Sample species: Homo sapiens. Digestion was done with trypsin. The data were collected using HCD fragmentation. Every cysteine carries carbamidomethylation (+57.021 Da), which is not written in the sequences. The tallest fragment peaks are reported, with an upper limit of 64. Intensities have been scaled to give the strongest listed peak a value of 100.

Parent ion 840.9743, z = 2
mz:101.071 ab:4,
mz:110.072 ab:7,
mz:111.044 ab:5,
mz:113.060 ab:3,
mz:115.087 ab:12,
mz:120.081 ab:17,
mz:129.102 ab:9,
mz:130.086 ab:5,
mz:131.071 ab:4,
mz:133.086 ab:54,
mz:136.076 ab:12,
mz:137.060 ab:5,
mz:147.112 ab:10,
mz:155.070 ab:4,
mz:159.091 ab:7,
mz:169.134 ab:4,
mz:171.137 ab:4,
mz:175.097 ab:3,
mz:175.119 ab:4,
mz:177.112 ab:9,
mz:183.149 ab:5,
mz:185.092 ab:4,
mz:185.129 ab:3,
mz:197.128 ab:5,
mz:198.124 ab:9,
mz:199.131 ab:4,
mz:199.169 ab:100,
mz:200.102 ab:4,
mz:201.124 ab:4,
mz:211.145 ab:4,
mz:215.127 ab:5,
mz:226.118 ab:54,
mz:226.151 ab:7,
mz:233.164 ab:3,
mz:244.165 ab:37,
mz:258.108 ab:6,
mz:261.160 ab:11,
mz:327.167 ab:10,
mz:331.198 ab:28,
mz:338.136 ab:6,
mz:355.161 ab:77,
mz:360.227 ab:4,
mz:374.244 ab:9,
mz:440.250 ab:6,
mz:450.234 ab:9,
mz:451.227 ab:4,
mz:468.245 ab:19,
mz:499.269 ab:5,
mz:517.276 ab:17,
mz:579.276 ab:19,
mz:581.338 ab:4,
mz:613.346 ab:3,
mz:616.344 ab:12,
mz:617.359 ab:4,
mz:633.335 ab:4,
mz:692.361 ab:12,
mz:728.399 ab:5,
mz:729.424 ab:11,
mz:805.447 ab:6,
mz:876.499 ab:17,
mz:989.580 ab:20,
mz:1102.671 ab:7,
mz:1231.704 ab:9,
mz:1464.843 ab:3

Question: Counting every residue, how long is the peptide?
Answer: Residues: 14.

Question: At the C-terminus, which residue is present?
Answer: Lysine [K].

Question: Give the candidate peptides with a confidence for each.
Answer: (pyro)-QLPQEIIFLVWSPK 0.99

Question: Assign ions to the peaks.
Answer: 355.161 -> PQE internal; 244.165 -> y2; 331.198 -> y3; 989.580 -> y8; 579.276 -> b5; 468.245 -> LPQE internal; 120.081 -> immonium F; 876.499 -> y7; 517.276 -> y4; 616.344 -> y5; 692.361 -> b6; 729.424 -> y6; 147.112 -> y1; 450.234 -> b4; 374.244 -> IIF internal; 1231.704 -> y10; 129.102 -> y1-H2O; 1102.671 -> y9; 159.091 -> immonium W; 805.447 -> b7; 130.086 -> y1-NH3; 728.399 -> PQEIIF internal; 499.269 -> y4-H2O; 197.128 -> a2; 101.071 -> immonium Q; 360.227 -> FLV internal